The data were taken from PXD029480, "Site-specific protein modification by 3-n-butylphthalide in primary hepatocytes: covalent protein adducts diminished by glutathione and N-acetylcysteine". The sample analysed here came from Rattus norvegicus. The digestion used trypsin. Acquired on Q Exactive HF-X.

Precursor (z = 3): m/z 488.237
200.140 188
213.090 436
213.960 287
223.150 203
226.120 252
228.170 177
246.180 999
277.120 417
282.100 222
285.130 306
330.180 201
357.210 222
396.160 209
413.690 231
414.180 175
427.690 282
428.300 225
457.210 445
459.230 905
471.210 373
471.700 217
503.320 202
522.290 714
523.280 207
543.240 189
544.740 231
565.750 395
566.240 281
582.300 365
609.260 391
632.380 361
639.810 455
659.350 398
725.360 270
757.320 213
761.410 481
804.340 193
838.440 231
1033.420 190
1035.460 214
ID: SPDKDNFHFEVK
How sure: near certain
Modifications: none | Chemical formula: C66H95N17O21 | Explained intensity: 38% | Backbone bonds with an ion: 7 of 11 | From protein: proton-translocating NAD(P)(+) transhydrogenase (Nnt, A0A8I6A0P0) | Location: 455-466 | Protein's organism: Rattus norvegicus | Observed mass: 1461.689 Da | Specificity: one end was not made by the enzyme
Fragment ions: 246.180 (y(2)) | 522.290 (y(4)) | 639.810 (y(10)++) | 659.350 (y(5)) | 609.260 (b(10)++) | 471.210 (b(8)++) | 582.300 (y(9)++) | 544.740 (b(9)++) | 357.210 (y(3)-H2O) | 330.180 (y(5)++) | 804.340 (b(7)) | 543.240 (b(5)) | 228.170 (y(2)-H2O)